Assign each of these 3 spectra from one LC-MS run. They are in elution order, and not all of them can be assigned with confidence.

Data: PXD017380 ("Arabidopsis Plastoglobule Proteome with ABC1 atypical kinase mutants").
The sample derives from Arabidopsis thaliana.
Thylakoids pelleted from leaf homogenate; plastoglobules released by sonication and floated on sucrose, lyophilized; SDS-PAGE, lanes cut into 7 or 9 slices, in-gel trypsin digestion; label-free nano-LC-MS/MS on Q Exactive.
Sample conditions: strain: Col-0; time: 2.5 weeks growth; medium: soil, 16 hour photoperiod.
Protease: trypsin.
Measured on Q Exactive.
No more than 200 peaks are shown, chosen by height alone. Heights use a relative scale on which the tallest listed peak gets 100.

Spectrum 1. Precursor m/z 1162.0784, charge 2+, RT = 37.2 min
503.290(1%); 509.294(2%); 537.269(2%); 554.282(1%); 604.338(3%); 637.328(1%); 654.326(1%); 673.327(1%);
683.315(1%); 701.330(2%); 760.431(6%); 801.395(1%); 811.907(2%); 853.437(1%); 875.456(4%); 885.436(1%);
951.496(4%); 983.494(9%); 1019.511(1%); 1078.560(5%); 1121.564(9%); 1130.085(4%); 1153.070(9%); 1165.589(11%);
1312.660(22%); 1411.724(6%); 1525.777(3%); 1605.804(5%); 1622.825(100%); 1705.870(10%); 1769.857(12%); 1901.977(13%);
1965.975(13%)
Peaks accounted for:
* 503.290 = y_5
* 537.269 = b_6-NH3
* 604.338 = y_6
* 637.328 = b_7-CH4SO
* 654.326 = int(PVM[Oxidation]PNV)
* 673.327 = a_7
* 683.315 = b_7-H2O
* 701.330 = b_7
* 760.431 = y_8
* 811.907 = y_16 2+
* 853.437 = y_17-CH4SO 2+
* 885.436 = y_17 2+
* 951.496 = y_19-CH4SO 2+
* 983.494 = y_19 2+
* 1078.560 = y_11
* 1153.070 = precursor-H2O 2+
* 1165.589 = y_12
* 1312.660 = y_13
* 1411.724 = y_14
* 1525.777 = y_15
* 1605.804 = y_16-NH3
* 1622.825 = y_16
* 1705.870 = y_17-CH4SO
* 1769.857 = y_17
* 1901.977 = y_19-CH4SO
* 1965.975 = y_19
Ranking:
- QTGAPVM[Oxidation]PNVFSGFNGVTASVAR: very likely, 90%
PTMs: oxidation on M7
Molecular formula: C101H159N29O32S
Explained intensity: 92%

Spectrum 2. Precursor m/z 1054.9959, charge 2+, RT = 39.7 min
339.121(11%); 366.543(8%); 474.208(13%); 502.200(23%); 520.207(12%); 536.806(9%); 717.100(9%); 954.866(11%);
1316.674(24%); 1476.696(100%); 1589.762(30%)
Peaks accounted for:
* 502.200 = b_5-H2O
* 520.207 = b_5
* 1316.674 = y_12
* 1476.696 = y_13
* 1589.762 = y_14
Ranking:
- [Gln->pyro-Glu]-QASSYIC[Carbamidomethyl]DAGEELAELNKK: toss-up, 60%

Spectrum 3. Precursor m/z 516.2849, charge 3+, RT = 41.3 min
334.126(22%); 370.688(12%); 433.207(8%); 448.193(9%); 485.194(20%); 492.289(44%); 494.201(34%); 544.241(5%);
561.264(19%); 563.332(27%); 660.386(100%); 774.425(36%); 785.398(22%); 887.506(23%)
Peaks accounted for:
* 433.207 = int(DFAV)
* 492.289 = y_4
* 544.241 = b_5-NH3
* 561.264 = b_5
* 563.332 = y_5
* 660.386 = y_6
* 774.425 = y_7
* 887.506 = y_8
Ranking:
- NLDFAVINPAFLGR: very likely, 90%
PTMs: none
Molecular formula: C72H111N19O19
Explained intensity: 69%